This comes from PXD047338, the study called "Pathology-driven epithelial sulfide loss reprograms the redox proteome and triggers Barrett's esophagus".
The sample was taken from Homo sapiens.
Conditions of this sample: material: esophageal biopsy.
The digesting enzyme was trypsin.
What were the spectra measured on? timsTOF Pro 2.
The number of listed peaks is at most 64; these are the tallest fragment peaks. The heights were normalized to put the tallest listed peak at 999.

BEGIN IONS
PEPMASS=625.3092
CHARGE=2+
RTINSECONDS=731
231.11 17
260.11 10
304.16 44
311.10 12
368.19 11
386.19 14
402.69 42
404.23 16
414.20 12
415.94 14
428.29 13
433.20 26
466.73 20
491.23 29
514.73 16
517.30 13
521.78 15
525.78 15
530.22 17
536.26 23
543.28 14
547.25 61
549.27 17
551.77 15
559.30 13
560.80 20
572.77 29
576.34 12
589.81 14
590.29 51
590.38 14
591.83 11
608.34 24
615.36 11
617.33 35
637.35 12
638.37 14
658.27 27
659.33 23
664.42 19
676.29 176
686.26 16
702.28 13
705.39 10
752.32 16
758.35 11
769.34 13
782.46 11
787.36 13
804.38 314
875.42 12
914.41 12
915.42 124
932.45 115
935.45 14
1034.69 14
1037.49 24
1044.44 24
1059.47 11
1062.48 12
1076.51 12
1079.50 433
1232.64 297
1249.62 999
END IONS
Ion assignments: 304.16 is y2, 402.69 is y6 2+, 404.23 is int FQK, 433.20 is y3, 466.73 is y7 2+, 530.22 is y4-NH3, 547.25 is y4, 658.27 is y5-H2O, 676.29 is y5, 787.36 is y6-NH3, 804.38 is y6, 914.41 is y7-H2O, 915.42 is y7-NH3, 932.45 is y7, 1062.48 is y8-NH3, 1079.50 is y8
Top candidate: AVFQKENEER (confident)
PTMs: none; Precursor error: -4.8 ppm; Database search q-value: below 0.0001; Protein: Serine protease inhibitor Kazal-type 5 (SPINK5, Q9NQ38); Residues: 670-679